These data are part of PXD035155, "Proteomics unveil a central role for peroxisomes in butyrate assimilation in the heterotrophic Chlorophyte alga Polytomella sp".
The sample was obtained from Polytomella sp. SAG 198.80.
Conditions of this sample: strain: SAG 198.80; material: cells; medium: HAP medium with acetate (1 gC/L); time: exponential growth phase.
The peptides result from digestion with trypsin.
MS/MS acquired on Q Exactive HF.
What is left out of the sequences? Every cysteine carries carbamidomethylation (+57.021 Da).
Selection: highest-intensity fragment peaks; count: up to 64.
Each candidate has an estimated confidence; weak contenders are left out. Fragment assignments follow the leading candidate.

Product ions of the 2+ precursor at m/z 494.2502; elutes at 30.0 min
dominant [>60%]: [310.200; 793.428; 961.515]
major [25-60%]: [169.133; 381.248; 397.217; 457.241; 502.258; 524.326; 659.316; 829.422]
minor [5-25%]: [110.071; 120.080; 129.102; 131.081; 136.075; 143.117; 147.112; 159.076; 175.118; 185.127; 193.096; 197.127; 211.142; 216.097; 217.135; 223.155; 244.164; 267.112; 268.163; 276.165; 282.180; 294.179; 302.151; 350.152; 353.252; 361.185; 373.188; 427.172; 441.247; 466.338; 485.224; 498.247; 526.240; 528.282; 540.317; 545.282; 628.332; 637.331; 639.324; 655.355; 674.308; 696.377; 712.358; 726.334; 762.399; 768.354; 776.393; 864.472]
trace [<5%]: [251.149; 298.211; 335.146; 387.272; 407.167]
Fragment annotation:
- 829.422: y7
- 659.316: y5
- 457.241: y3
- 528.282: y4
- 120.080: imm F
- 131.081: a2
- 136.075: imm Y
- 147.112: y1
- 129.102: y1-H2O
- 159.076: b2
- 216.097: b3
Candidate: SAGIMAFYK
ID confidence: 95%
Modified residues: none; Error: -3.7 ppm; Intensity explained: 21%; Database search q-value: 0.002; From protein: Aldehyde dehydrogenase domain-containing protein (PPAR00522_LOCUS9116, A0A7S0UZ41); Position in protein: 184-192; Neutral mass: 986.486 Da; Residues whose order the peaks leave open: S1-A2, F7-Y8
Another precursor seems to contribute: IMYLPAPGDHVLR, charge 3, m/z 494.60; its peaks: y1 175.118, y3 387.272, y4 524.326, y6 696.377, y7 793.428, y9 961.515